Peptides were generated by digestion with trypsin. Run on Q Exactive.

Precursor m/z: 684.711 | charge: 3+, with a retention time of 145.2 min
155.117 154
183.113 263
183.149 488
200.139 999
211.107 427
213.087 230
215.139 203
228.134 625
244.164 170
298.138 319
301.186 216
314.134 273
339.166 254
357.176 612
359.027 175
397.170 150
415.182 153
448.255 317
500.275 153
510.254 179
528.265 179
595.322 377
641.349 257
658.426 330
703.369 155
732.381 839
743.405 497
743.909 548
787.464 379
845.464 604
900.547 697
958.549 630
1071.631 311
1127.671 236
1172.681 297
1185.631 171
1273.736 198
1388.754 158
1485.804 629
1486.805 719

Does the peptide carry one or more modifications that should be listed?
Modifications to report: none.

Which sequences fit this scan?
NLEPIPDTTLLIHFFGPK
Est. probability: 99%

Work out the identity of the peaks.
a2 at 200.14, b2-NH3 at 211.11, PD internal at 213.09, TL internal at 215.14, b2 at 228.13, y2 at 244.16, y3 at 301.19, PDT internal at 314.13, b3-H2O at 339.17, b3 at 357.18, PDTT internal at 415.18, y4 at 448.26, PDTTL internal at 528.27, y5 at 595.32, PDTTLL internal at 641.35, y6 at 732.38, y13^2 at 743.41, y13^2 iso1 at 743.91, y7 at 845.46, y8 at 958.55, y9 at 1071.63, y10 at 1172.68, y11 at 1273.74, y12 at 1388.75, y13 at 1485.80, y13 iso1 at 1486.81

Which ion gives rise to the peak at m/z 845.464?
m/z 845.464 is identified as y7, representing the last 7 residues (IHFFGPK), charge 1+.

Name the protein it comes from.
Calcium uptake protein 3, mitochondrial (MEDL_36488, A0A8S3SX08), residues 276 to 293; number of other genes with the same peptide: 1.